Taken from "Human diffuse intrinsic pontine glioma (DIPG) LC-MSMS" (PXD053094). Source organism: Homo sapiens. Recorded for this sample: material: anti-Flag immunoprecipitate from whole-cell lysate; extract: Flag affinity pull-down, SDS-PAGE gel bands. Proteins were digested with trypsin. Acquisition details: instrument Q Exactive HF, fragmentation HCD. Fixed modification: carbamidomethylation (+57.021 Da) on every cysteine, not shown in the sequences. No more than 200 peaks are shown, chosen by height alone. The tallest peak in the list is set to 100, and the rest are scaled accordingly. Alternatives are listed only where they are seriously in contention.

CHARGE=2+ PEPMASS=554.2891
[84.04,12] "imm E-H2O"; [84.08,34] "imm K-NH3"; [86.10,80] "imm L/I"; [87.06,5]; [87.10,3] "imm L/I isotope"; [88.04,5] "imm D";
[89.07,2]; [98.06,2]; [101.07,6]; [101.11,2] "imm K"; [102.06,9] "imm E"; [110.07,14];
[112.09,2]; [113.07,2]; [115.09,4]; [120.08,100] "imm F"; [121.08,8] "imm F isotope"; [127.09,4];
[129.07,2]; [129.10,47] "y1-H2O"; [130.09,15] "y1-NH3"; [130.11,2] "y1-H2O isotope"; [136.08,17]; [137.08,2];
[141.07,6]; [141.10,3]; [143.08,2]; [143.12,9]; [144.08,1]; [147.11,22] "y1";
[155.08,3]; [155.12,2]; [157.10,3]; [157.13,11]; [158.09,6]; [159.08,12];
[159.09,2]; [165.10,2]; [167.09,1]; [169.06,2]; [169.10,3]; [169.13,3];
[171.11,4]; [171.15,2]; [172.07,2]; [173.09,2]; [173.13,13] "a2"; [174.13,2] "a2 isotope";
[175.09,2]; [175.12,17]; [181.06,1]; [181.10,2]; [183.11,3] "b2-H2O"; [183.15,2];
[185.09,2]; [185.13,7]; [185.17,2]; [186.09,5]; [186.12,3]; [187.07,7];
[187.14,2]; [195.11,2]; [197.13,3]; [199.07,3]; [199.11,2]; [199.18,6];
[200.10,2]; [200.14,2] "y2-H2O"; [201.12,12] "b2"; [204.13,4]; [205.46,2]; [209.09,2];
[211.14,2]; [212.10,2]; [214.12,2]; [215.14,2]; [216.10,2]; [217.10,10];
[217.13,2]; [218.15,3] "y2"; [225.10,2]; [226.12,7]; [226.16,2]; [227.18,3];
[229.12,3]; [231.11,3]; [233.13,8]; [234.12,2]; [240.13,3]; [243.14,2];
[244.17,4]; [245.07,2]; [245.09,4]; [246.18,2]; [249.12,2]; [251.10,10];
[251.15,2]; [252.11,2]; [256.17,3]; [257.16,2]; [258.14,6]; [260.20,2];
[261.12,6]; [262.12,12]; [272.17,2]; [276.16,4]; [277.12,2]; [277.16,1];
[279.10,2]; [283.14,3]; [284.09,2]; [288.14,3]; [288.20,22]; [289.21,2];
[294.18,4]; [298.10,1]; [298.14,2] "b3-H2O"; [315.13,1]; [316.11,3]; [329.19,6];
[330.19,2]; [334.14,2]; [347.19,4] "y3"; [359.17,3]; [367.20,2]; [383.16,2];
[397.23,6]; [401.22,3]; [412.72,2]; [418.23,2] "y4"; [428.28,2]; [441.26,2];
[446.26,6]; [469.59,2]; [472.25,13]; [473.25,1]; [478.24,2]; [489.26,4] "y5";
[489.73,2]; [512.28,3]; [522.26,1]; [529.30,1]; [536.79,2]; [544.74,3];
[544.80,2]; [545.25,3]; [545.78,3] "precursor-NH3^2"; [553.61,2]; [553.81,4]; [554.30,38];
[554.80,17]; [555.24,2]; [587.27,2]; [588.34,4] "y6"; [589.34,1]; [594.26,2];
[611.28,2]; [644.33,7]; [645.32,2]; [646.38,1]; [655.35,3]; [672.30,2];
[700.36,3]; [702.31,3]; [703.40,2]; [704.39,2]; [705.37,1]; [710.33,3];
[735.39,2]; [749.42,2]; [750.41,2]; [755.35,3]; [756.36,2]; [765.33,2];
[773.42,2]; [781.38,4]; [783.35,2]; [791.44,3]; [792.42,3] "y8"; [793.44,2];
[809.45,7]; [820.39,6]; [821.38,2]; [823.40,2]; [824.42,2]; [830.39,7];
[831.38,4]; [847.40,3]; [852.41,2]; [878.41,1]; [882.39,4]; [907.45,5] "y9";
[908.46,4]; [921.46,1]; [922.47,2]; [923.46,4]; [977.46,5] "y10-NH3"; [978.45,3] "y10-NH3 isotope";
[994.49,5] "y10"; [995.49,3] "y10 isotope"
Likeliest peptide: LSDGFVAAEAK
Confidence in the match: confident, 99%
Modifications: none | Formula: C49H78N12O17 | Monoisotopic mass: 1106.5608 Da | Precursor error: +2.6 ppm | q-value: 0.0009 | Protein: Rapamycin-insensitive companion of mTOR (RICTOR, Q6R327) | Species: Homo sapiens | Observed mass: 1106.564 Da | Order taken from the database: G4-F5